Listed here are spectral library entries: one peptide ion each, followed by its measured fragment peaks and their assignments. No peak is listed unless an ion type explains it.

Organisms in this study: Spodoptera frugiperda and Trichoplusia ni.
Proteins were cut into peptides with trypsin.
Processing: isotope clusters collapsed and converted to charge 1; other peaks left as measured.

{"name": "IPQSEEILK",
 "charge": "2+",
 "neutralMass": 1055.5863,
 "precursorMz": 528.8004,
 "MZ": [129.102, 130.086, 147.113, 183.149, 211.143, 226.118, 260.197, 571.238, 684.320, 718.398, 779.391, 797.404, 828.448, 829.431, 846.457, 926.485, 943.510],
 "rel": [6, 3, 11, 2, 3, 5, 3, 3, 6, 16, 15, 4, 2, 7, 14, 9, 100],
 "ion": ["y1-H2O", "y1-NH3", "y1", "a2", "b2", "int. PQ", "y2", "int. PQSEE", "b6", "y6", "b7-H2O", "b7", "y7-H2O", "y7-NH3", "y7", "y8-NH3", "y8"]}
Match confidence: confident, 99%

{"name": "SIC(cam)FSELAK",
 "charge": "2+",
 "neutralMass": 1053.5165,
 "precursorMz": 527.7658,
 "MZ": [120.081, 129.103, 133.043, 147.113, 173.129, 183.113, 200.139, 201.123, 218.150, 280.112, 308.106, 331.234, 460.277, 524.183, 547.309, 694.378, 854.409],
 "rel": [3, 5, 13, 8, 87, 7, 55, 14, 6, 9, 6, 5, 3, 7, 21, 25, 100],
 "ion": ["imm(F)", "y1-H2O", "imm(C(cam))", "y1", "a2", "b2-H2O", "y2-H2O", "b2", "y2", "int. C(cam)F-CO", "int. C(cam)F", "y3", "y4", "int. C(cam)FSE", "y5", "y6", "y7"]}
Match confidence: confident, 99%

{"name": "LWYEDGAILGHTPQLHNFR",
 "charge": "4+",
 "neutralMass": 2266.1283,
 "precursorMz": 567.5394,
 "MZ": [120.081, 136.076, 159.092, 244.094, 265.118, 272.176, 293.113, 300.171, 408.142, 456.243, 651.354, 708.391, 780.921, 817.365, 829.928, 894.454, 911.483, 1012.542, 1206.617, 1319.705, 1432.779, 1675.858, 1804.904],
 "rel": [7, 56, 24, 10, 38, 39, 9, 39, 6, 7, 19, 8, 22, 7, 17, 7, 100, 11, 36, 49, 29, 87, 29],
 "ion": ["imm(F)", "imm(Y)", "imm(W)", "int. DGA", "int. YE-CO", "a2", "int. YE", "b2", "int. YED", "y7 2+", "y11-H2O 2+", "y12-NH3 2+", "y14 2+", "b7-H2O", "y15-NH3 2+", "y7-NH3", "y7", "y8", "y10", "y11", "y12", "y15", "y16"]}
Match confidence: confident, 99%